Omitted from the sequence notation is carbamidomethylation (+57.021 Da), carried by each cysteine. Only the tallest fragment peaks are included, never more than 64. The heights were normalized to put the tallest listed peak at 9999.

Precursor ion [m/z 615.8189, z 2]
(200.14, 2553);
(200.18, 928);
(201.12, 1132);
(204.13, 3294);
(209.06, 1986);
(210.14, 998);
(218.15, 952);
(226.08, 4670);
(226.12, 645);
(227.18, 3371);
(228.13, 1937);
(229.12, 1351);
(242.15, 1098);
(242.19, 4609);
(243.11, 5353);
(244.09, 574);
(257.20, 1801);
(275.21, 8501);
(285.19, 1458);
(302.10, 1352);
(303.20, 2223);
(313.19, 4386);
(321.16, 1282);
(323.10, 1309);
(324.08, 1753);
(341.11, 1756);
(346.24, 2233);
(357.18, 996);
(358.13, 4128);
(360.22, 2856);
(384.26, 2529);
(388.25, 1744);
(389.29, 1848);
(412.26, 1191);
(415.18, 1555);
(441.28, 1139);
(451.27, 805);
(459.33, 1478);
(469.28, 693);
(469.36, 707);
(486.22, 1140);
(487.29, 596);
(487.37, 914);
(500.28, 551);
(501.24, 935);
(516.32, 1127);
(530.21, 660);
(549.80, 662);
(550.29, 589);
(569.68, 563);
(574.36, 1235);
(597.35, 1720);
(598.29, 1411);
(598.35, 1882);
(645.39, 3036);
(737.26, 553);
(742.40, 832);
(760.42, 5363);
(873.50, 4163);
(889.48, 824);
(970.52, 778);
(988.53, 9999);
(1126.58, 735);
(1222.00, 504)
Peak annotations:
y_2 275.21
y_3 346.24
y_4 459.33
y_5 574.36
y_6 645.39
y_7 760.42
y_8 873.50
y_9 988.53
b_2 243.11
b_3 358.13
y_2-H2O 257.20
y_7-H2O 742.40
y_9-H2O 970.52
y_10-H2O++ 549.80
y_10-NH3++ 550.29
b_2-NH3 226.08
b_3-NH3 341.11
int AK 200.14
int DI-CO 201.12
int DI 229.12
int QD 244.09
int DAD 302.10
int QDI 357.18
int DIDA 415.18
Ranked matches:
  NQDIDADLAKK: 0.99
PTMs: none | Molecular formula: C51H87N15O20 | Precursor error: -1.6 ppm | Cleavages seen: 8 of 10 | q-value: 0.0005 | Measured neutral mass: 1229.623 Da

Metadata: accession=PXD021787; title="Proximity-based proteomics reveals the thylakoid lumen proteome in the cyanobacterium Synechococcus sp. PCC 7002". The study covers Synechococcus sp. and Picosynechococcus sp. PCC 7002. Recorded for this sample: strain: PCC 7002; material: cells; medium: A+ medium, 37 °C, continuous light; treatment: biotin-phenol 2.5 mM 30 min then H2O2 10 mM 1 min (APEX2 labelling); extract: streptavidin enrichment of biotinylated proteins, on-bead trypsin digest. Proteins were digested with trypsin. The instrument was Q Exactive HF-X. The peak lists were processed by MaxQuant, which moves fragments of known charge to their 1+ m/z.